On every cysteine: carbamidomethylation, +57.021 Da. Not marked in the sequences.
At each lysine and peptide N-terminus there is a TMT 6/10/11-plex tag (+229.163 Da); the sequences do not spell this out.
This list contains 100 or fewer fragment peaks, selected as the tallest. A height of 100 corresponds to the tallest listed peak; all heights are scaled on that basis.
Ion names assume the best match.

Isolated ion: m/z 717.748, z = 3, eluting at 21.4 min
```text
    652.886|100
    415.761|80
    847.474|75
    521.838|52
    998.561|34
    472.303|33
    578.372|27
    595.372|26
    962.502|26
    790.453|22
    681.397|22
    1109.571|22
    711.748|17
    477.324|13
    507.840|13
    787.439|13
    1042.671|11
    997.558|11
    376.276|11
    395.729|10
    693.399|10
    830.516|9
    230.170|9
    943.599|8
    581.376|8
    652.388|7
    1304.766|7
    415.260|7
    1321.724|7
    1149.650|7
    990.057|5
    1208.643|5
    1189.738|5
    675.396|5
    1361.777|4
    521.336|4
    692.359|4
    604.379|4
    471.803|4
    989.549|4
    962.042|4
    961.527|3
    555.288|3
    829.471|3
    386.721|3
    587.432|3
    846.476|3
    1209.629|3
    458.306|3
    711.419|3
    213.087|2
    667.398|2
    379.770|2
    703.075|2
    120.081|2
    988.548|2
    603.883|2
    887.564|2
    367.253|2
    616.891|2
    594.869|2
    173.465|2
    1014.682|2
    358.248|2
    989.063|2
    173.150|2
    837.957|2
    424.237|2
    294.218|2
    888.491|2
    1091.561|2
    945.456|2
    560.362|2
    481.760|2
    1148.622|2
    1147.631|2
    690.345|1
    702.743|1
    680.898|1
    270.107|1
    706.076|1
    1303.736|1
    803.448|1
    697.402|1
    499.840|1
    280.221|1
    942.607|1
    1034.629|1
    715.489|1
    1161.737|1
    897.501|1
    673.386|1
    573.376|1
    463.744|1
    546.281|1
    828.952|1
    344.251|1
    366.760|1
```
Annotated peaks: 120.081 = immonium F, 213.087 = int PD, 230.170 = cleaved tag, 270.107 = int N(deam)GP, 294.218 = b1++, 358.248 = b2++, 376.276 = y1, 386.721 = y5-H2O++, 395.729 = y5++, 415.761 = b3++, 424.237 = y6++, 472.303 = b4++, 477.324 = y2, 481.760 = y7++, 521.838 = b5++, 546.281 = y8-H2O++, 555.288 = y8++, 560.362 = y3-H2O, 578.372 = y3, 587.432 = b1, 595.372 = b6++, 652.886 = b7++, 675.396 = y4-H2O, 681.397 = b8++, 693.399 = y4, 711.748 = prec-H2O+++, 715.489 = b2, 787.439 = b10++, 790.453 = y5, 828.952 = b11-H2O++, 829.471 = y6-H2O, 830.516 = b3, 837.957 = b11++, 847.474 = y6, 888.491 = b12++, 943.599 = b4, 962.502 = y7, 1042.671 = b5, 1091.561 = y8-H2O, 1109.571 = y8, 1161.737 = a6, 1189.738 = b6, 1208.643 = y9, 1304.766 = b7, 1321.724 = y10, 1361.777 = b8
Rank 1: KQDIVFN(deam)GPDTTK
Est. probability: 99%
Modified residues: deamidation on N7 | Elemental formula: C88[13C]12H162N19[15N]3O29 | Theoretical neutral mass: 2150.2192 Da | Explained intensity: 79% | Protein match: 4Fe-4S ferredoxin-type domain-containing protein (CHLRE_03g204450v5, A0A2K3DZ46) | Species: Chlamydomonas reinhardtii

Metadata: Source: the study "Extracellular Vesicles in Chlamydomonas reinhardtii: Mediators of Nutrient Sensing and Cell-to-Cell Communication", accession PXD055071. Material from Chlamydomonas reinhardtii was analysed. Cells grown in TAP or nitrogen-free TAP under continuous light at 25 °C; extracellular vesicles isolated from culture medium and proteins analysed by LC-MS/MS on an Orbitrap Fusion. Recorded for this sample: material: extracellular vesicles from culture medium. The protease here was trypsin. Fragmentation: HCD; instrument: Orbitrap Fusion.